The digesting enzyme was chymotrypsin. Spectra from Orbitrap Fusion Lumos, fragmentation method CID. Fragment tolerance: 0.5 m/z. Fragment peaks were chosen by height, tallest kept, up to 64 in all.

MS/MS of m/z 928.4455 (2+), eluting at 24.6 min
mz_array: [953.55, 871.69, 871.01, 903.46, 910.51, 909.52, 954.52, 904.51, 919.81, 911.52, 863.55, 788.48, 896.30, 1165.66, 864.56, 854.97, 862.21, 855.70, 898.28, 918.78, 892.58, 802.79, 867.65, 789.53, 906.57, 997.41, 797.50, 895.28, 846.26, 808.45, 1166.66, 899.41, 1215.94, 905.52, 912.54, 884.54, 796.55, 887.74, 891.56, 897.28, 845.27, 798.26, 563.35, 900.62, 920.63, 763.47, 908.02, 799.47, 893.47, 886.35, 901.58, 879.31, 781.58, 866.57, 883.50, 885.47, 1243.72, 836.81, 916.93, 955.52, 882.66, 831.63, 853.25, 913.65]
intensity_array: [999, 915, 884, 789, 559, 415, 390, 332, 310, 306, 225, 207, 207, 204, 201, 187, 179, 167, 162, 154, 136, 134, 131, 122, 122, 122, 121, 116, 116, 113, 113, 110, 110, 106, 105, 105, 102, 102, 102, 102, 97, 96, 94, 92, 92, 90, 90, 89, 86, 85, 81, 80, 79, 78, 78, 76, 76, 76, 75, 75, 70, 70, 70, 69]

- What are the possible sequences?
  {"DYQRQPDSGISSIRSF": "99%"}

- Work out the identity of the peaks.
  563.35 b4; 788.48 b6; 789.53 b6 13C; 866.57 y8; 871.01 y15(2+); 886.35 b7-17; 903.46 b7; 904.51 b7 13C; 919.81 prec-18(2+); 953.55 y9; 954.52 y9 13C; 1165.66 y11; 1166.66 y11 13C

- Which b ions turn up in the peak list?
  b4, b6 and b7.